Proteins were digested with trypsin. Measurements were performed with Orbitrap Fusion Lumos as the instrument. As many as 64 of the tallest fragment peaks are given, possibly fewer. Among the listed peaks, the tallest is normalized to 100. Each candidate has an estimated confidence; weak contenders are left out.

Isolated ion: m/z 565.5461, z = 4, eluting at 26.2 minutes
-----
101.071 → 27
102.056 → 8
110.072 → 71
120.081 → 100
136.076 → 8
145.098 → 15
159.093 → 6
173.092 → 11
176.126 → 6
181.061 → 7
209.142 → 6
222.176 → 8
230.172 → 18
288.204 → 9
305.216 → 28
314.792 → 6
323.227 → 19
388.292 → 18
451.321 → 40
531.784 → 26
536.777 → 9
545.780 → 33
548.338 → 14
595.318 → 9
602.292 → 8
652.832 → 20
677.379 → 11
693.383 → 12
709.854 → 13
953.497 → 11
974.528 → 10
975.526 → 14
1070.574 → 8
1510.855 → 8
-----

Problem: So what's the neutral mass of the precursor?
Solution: Using (m/z − 1.00728) × 4, the mass is 2258.155 Da.

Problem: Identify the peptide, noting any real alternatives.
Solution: [TMTpro]-TASEPYHVDNFQDK[TMTpro]
P(correct): 99%

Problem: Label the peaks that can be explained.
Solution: {"y_1": 451.321, "b_4": 693.383, "b_6": 953.497, "b_7++": 545.780, "b_8++": 595.318, "b_9++": 652.832, "b_10++": 709.854, "y_2-H2O": 548.338, "y_3-NH3": 677.379, "b_7-H2O++": 536.777, "imm Q": 101.071, "imm E": 102.056, "imm H": 110.072, "imm F": 120.081, "imm Y": 136.076, "whole tag": 305.216}

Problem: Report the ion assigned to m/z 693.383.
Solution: Peak at m/z 693.383, assigned b_4: the first 4 residues (TASE), charge 1+.

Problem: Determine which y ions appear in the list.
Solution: y1.

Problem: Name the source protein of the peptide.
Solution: Tubulin--tyrosine ligase (Ttl, P38585), residues 223 to 236.